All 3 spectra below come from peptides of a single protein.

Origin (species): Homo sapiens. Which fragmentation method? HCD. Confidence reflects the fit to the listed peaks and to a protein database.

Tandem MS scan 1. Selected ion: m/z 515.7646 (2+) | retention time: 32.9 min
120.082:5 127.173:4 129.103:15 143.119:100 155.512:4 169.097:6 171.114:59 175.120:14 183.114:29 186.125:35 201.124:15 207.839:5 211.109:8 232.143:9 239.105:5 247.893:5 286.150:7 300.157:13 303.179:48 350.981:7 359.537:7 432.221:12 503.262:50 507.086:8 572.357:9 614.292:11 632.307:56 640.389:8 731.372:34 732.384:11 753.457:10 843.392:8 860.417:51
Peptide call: AVEVEAEAGR [99%]
Peak identities:
120.082 5 ?
127.173 4 ?
129.103 15 ?
143.119 100 a2
155.512 4 ?
169.097 6 ?
171.114 59 b2
175.120 14 y1
183.114 29 ?
186.125 35 ?
201.124 15 ?
207.839 5 ?
211.109 8 ?
232.143 9 y2
239.105 5 ?
247.893 5 ?
286.150 7 y3-NH3
300.157 13 b3
303.179 48 y3
350.981 7 ?
359.537 7 ?
432.221 12 y4
503.262 50 y5
507.086 8 ?
572.357 9 ?
614.292 11 y6-H2O
632.307 56 y6
640.389 8 ?
731.372 34 y7
732.384 11 ?
753.457 10 ?
843.392 8 y8-NH3
860.417 51 y8

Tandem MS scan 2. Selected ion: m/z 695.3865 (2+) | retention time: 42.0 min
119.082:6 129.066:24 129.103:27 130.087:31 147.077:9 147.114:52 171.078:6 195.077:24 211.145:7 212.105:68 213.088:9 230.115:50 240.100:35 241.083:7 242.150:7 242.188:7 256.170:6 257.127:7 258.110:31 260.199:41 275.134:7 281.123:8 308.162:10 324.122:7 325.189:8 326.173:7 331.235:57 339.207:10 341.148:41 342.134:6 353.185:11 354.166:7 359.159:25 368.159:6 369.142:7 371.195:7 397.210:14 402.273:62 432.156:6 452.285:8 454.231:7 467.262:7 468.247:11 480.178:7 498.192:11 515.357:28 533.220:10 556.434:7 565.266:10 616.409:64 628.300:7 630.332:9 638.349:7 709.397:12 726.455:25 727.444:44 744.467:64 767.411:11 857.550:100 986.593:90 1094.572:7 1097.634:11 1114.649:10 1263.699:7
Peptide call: SSTQELQTLAALK [99%]
Peak identities:
119.082 6 ?
129.066 24 ?
129.103 27 y1-H2O
130.087 31 y1-NH3
147.077 9 a2
147.114 52 y1
171.078 6 ?
195.077 24 ?
211.145 7 ?
212.105 68 internal TQ-H2O
213.088 9 ?
230.115 50 internal TQ
240.100 35 ?
241.083 7 ?
242.150 7 internal LQ
242.188 7 y2-H2O
256.170 6 ?
257.127 7 ?
258.110 31 b3-H2O
260.199 41 y2
275.134 7 ?
281.123 8 ?
308.162 10 ?
324.122 7 ?
325.189 8 ?
326.173 7 ?
331.235 57 y3
339.207 10 ?
341.148 41 internal TQE-H2O
342.134 6 ?
353.185 11 internal QEL-H2O
354.166 7 ?
359.159 25 internal TQE
368.159 6 ?
369.142 7 ?
371.195 7 internal QEL
397.210 14 ?
402.273 62 y4
432.156 6 ?
452.285 8 ?
454.231 7 ?
467.262 7 ?
468.247 11 ?
480.178 7 ?
498.192 11 ?
515.357 28 y5
533.220 10 b5
556.434 7 ?
565.266 10 ?
616.409 64 y6
628.300 7 b6-H2O
630.332 9 ?
638.349 7 ?
709.397 12 ?
726.455 25 y7-H2O
727.444 44 y7-NH3
744.467 64 y7
767.411 11 ?
857.550 100 y8
986.593 90 y9
1094.572 7 ?
1097.634 11 y10-NH3
1114.649 10 y10
1263.699 7 ?

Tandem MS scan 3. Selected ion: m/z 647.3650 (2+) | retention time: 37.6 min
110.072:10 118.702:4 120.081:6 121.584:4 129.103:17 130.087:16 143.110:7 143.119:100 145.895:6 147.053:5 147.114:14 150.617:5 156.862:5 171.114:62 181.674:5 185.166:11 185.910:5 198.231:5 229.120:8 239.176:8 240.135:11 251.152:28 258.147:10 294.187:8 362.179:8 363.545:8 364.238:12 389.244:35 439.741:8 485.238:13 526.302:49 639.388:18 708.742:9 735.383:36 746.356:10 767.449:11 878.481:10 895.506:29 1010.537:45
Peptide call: AVLDQQIHLEK [99%]
Peak identities:
110.072 10 Imm-H
118.702 4 ?
120.081 6 ?
121.584 4 ?
129.103 17 y1-H2O
130.087 16 y1-NH3
143.110 7 ?
143.119 100 a2
145.895 6 ?
147.053 5 ?
147.114 14 y1
150.617 5 ?
156.862 5 ?
171.114 62 b2
181.674 5 ?
185.166 11 ?
185.910 5 ?
198.231 5 ?
229.120 8 internal LD
239.176 8 ?
240.135 11 ?
251.152 28 internal IH
258.147 10 y2-H2O
294.187 8 ?
362.179 8 ?
363.545 8 ?
364.238 12 internal IHL
389.244 35 y3
439.741 8 y7-NH3^2+
485.238 13 internal LDQQ
526.302 49 y4
639.388 18 y5
708.742 9 ?
735.383 36 ?
746.356 10 ?
767.449 11 y6
878.481 10 y7-NH3
895.506 29 y7
1010.537 45 y8

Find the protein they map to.
Tubulin epsilon and delta complex protein 2 (TEDC2, Q7L2K0).

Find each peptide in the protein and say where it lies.
AVEVEAEAGR (260-269), SSTQELQTLAALK (359-371), AVLDQQIHLEK (375-385).

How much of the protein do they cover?
Covered: 34 of 433 residues = 8%.